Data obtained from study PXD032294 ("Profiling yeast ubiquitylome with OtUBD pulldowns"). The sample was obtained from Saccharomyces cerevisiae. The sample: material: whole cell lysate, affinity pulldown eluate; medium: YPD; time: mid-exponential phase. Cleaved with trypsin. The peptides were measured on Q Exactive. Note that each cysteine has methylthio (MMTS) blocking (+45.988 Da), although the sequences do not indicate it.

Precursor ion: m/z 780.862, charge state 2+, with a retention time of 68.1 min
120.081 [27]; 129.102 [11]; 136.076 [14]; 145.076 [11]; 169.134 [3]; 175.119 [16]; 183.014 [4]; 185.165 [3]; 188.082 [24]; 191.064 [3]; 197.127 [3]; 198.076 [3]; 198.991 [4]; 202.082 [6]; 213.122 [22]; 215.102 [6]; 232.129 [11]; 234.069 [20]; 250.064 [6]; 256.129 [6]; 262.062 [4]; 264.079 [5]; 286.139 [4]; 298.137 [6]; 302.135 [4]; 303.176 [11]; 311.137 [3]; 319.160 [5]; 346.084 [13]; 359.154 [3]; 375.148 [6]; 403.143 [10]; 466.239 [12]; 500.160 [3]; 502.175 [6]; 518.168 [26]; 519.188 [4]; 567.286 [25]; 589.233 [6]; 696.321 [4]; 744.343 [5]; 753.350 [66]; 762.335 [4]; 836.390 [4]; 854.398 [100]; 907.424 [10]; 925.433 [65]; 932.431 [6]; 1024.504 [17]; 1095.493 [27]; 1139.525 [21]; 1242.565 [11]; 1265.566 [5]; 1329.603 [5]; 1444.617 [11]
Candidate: KKNEEDSTYFSNV
Conf.: strong
Monoisotopic mass: 1559.7104 Da | Matched intensity: 17% | Backbone bonds with an ion: 5 of 12 | Species: Saccharomyces cerevisiae | Precursor neutral mass: 1559.709 Da
Identified fragments: y2 +NV (232.13) | y3 +S (319.16) | b6 (744.34) | b8 +ST (932.43) | b9 +Y (1095.49) | b10 +F (1242.57) | b11 +S (1329.60) | y2-17 (215.10) | y3-17 (302.14) | imm(F) (120.08) | imm(Y) (136.08)